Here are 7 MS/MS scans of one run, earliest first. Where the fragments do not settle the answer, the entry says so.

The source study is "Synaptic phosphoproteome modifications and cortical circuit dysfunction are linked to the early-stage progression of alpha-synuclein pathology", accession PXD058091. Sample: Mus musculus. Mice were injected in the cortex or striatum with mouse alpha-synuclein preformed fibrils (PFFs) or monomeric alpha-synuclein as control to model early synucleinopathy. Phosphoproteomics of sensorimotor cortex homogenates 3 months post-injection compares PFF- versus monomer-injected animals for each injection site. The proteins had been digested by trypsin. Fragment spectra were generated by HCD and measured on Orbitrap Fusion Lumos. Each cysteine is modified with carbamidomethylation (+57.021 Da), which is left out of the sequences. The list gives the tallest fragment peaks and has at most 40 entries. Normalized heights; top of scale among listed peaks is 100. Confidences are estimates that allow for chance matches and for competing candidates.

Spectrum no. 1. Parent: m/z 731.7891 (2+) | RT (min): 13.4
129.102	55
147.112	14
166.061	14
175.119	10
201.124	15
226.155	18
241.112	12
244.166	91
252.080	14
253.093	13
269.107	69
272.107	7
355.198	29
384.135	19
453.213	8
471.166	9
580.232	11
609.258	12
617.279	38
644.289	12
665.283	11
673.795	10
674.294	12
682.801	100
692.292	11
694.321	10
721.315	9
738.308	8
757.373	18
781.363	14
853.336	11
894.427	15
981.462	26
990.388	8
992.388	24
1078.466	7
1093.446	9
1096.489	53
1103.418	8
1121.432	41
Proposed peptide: MHDSHLS[Phospho]SDEPK
Confidence: 0.60
Alternative assignments: MHDSHLSS[Phospho]DEPK (0.40)
Too few site-determining ions to place the modification firmly.
Observed mass: 1461.564 Da
Ions assigned, taking the likeliest candidate:
129.102	55	y1-18
147.112	14	y1
166.061	14	none
175.119	10	none
201.124	15	none
226.155	18	y2-18
241.112	12	a2
244.166	91	y2
252.080	14	none
253.093	13	internal HD
269.107	69	b2
272.107	7	none
355.198	29	y3-18
384.135	19	b3
453.213	8	internal DSHL
471.166	9	b4
580.232	11	none
609.258	12	none
617.279	38	y11-98(2+)
644.289	12	y6-98
665.283	11	none
673.795	10	none
674.294	12	none
682.801	100	precursor-98(2+)
692.292	11	none
694.321	10	none
721.315	9	b6
738.308	8	none
757.373	18	y7-98
781.363	14	none
853.336	11	none
894.427	15	y8-98
981.462	26	y9-98
990.388	8	none
992.388	24	b9-98
1078.466	7	none
1093.446	9	none
1096.489	53	y10-98
1103.418	8	none
1121.432	41	b10-98

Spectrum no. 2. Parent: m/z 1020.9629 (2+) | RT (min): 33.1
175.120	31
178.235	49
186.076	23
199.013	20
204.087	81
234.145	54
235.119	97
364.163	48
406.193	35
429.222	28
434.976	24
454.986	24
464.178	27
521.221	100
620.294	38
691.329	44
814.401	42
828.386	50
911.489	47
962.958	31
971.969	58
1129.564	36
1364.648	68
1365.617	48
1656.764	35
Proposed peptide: SAKS[Phospho]EESLTSLHAVDGDSK
Confidence: 0.50
Alternative assignments: SAKSEES[Phospho]LTSLHAVDGDSK (0.20); S[Phospho]AKSEESLTSLHAVDGDSK (0.15); something else (0.15)
Too few site-determining ions to place the modification firmly.
Observed mass: 2039.911 Da
Ions assigned, taking the likeliest candidate:
175.120	31	none
178.235	49	none
186.076	23	none
199.013	20	none
204.087	81	none
234.145	54	y2
235.119	97	none
364.163	48	none
406.193	35	y4
429.222	28	none
434.976	24	none
454.986	24	none
464.178	27	none
521.221	100	y5
620.294	38	y6
691.329	44	y7
814.401	42	b8-98
828.386	50	y8
911.489	47	none
962.958	31	none
971.969	58	precursor-98(2+)
1129.564	36	y11
1364.648	68	none
1365.617	48	none
1656.764	35	y16-98

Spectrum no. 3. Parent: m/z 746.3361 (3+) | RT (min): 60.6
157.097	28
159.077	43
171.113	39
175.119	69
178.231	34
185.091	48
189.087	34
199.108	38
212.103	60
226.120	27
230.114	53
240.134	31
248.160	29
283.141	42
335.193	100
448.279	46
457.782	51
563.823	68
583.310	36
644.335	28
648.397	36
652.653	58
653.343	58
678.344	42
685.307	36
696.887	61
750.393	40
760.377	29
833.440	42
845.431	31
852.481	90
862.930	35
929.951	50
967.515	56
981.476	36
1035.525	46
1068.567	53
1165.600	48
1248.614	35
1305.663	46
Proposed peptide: AASADSTTEGT[Phospho]PTDGFTVLSTK
Confidence: 0.70
Alternative assignments: AASADS[Phospho]TTEGTPTDGFTVLSTK (0.05); AASADST[Phospho]TEGTPTDGFTVLSTK (0.05); AASADSTT[Phospho]EGTPTDGFTVLSTK (0.05)
Too few site-determining ions to place the modification firmly.
Observed mass: 2235.986 Da
Ions assigned, taking the likeliest candidate:
157.097	28	none
159.077	43	internal AS
171.113	39	internal PT-28
175.119	69	none
178.231	34	none
185.091	48	none
189.087	34	internal ST
199.108	38	internal PT
212.103	60	b3-18
226.120	27	none
230.114	53	b3
240.134	31	none
248.160	29	y2
283.141	42	b4-18
335.193	100	y3
448.279	46	y4
457.782	51	none
563.823	68	none
583.310	36	y11(2+)
644.335	28	none
648.397	36	y6
652.653	58	none
653.343	58	y13-98(2+)
678.344	42	none
685.307	36	none
696.887	61	none
750.393	40	none
760.377	29	none
833.440	42	none
845.431	31	none
852.481	90	y8
862.930	35	none
929.951	50	none
967.515	56	y9
981.476	36	none
1035.525	46	none
1068.567	53	y10
1165.600	48	y11
1248.614	35	none
1305.663	46	y13-98

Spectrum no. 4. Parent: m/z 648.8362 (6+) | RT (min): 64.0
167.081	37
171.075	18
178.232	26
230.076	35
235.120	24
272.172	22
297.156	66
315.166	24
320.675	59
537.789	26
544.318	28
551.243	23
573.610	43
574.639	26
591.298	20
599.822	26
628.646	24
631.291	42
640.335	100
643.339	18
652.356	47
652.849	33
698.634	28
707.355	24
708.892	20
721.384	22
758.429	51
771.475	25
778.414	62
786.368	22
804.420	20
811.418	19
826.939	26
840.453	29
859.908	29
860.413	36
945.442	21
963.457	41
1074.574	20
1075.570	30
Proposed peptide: GDGLVAPRPGS[Phospho]VAHPPHVIPNSPPSTPVPHSLPPSPSR
Confidence: 0.40
Alternative assignments: GDGLVAPRPGSVAHPPHVIPNS[Phospho]PPSTPVPHSLPPSPSR (0.20); something else (0.40)
Too few site-determining ions to place the modification firmly.
Observed mass: 3886.974 Da
Ions assigned, taking the likeliest candidate:
167.081	37	none
171.075	18	none
178.232	26	none
230.076	35	b3
235.120	24	none
272.172	22	none
297.156	66	none
315.166	24	none
320.675	59	y6(2+)
537.789	26	y10(2+)
544.318	28	none
551.243	23	none
573.610	43	none
574.639	26	none
591.298	20	none
599.822	26	none
628.646	24	none
631.291	42	none
640.335	100	y6
643.339	18	none
652.356	47	none
652.849	33	none
698.634	28	none
707.355	24	none
708.892	20	none
721.384	22	y14-17(2+)
758.429	51	none
771.475	25	none
778.414	62	y15(2+)
786.368	22	b16-17(2+)
804.420	20	none
811.418	19	none
826.939	26	y16(2+)
840.453	29	y8
859.908	29	none
860.413	36	none
945.442	21	none
963.457	41	none
1074.574	20	y10
1075.570	30	none

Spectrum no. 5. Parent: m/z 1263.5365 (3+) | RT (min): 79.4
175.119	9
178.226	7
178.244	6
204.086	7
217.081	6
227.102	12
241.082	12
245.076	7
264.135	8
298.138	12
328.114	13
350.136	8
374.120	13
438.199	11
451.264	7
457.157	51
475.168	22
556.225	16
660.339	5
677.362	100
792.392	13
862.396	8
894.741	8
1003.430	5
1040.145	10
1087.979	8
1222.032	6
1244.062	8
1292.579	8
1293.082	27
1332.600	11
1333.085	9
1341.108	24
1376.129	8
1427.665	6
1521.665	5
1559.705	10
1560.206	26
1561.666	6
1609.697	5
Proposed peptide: [Acetyl]-SEDTVPEAAS[Phospho]PPPSQGQHYFDRFSEDDPEYLR
Confidence: 0.30
Alternative assignments: [Acetyl]-SEDTVPEAASPPPSQGQHYFDRFS[Phospho]EDDPEYLR (0.15); [Acetyl]-SEDTVPEAASPPPS[Phospho]QGQHYFDRFSEDDPEYLR (0.10); something else (0.45)
Too few site-determining ions to place the modification firmly.
Observed mass: 3787.588 Da
Ions assigned, taking the likeliest candidate:
175.119	9	y1
178.226	7	none
178.244	6	none
204.086	7	none
217.081	6	internal DT
227.102	12	internal PE
241.082	12	b2-18
245.076	7	internal ED
264.135	8	none
298.138	12	internal PEA
328.114	13	internal DDP
350.136	8	none
374.120	13	b3
438.199	11	none
451.264	7	y3
457.157	51	b4-18
475.168	22	b4
556.225	16	b5-18
660.339	5	y5-17
677.362	100	y5
792.392	13	y6
862.396	8	none
894.741	8	none
1003.430	5	none
1040.145	10	none
1087.979	8	none
1222.032	6	none
1244.062	8	none
1292.579	8	none
1293.082	27	none
1332.600	11	none
1333.085	9	none
1341.108	24	none
1376.129	8	none
1427.665	6	none
1521.665	5	none
1559.705	10	none
1560.206	26	none
1561.666	6	none
1609.697	5	none

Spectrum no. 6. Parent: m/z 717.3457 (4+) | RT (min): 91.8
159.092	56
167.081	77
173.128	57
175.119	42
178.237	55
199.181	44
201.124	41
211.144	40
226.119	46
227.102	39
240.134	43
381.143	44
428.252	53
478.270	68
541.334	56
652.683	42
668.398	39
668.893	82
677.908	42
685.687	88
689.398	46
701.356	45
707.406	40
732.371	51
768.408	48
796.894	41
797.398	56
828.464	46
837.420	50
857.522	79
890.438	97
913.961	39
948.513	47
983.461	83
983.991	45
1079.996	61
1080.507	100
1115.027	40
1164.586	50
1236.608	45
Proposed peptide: IKDALPS[Phospho]PGEWEDLASEKDINPFSK
Confidence: 0.90
Intensity explained: 24% | Observed mass: 2865.354 Da
Ions assigned:
159.092	56	Imm-W
167.081	77	none
173.128	57	none
175.119	42	none
178.237	55	none
199.181	44	none
201.124	41	none
211.144	40	none
226.119	46	none
227.102	39	none
240.134	43	none
381.143	44	none
428.252	53	b4
478.270	68	y4
541.334	56	b5
652.683	42	none
668.398	39	none
668.893	82	none
677.908	42	none
685.687	88	none
689.398	46	none
701.356	45	none
707.406	40	b7-98
732.371	51	y13(2+)
768.408	48	none
796.894	41	y14(2+)
797.398	56	y14(2+) isotope
828.464	46	none
837.420	50	none
857.522	79	none
890.438	97	none
913.961	39	none
948.513	47	y8
983.461	83	none
983.991	45	none
1079.996	61	none
1080.507	100	none
1115.027	40	none
1164.586	50	y10
1236.608	45	none

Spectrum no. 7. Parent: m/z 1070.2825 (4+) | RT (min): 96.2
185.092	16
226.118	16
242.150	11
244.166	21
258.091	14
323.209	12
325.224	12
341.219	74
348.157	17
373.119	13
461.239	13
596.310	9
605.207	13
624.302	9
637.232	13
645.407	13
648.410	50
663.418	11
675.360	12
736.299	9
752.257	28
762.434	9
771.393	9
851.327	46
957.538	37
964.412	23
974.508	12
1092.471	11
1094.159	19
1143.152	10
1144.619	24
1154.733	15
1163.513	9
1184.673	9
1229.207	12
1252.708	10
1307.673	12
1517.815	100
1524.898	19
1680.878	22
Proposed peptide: DPCSYEVLQASDIMDGPDPGAPVKLPCLPVKLS[Phospho]PPLPPK
Confidence: 0.90
Intensity explained: 60% | Observed mass: 4277.101 Da
Ions assigned:
185.092	16	a2
226.118	16	internal PGA
242.150	11	internal LQ
244.166	21	y2
258.091	14	internal PC
323.209	12	y3-18
325.224	12	internal PVK
341.219	74	y3
348.157	17	none
373.119	13	b3
461.239	13	none
596.310	9	none
605.207	13	b5-18
624.302	9	none
637.232	13	internal PCSYE
645.407	13	none
648.410	50	y6
663.418	11	none
675.360	12	none
736.299	9	internal PCSYEV
752.257	28	b6
762.434	9	y21(3+)
771.393	9	none
851.327	46	b7
957.538	37	none
964.412	23	b8
974.508	12	none
1092.471	11	b9
1094.159	19	y21-98(2+)
1143.152	10	y21(2+)
1144.619	24	none
1154.733	15	y11-98
1163.513	9	b10
1184.673	9	none
1229.207	12	none
1252.708	10	y11
1307.673	12	none
1517.815	100	none
1524.898	19	y14-98
1680.878	22	none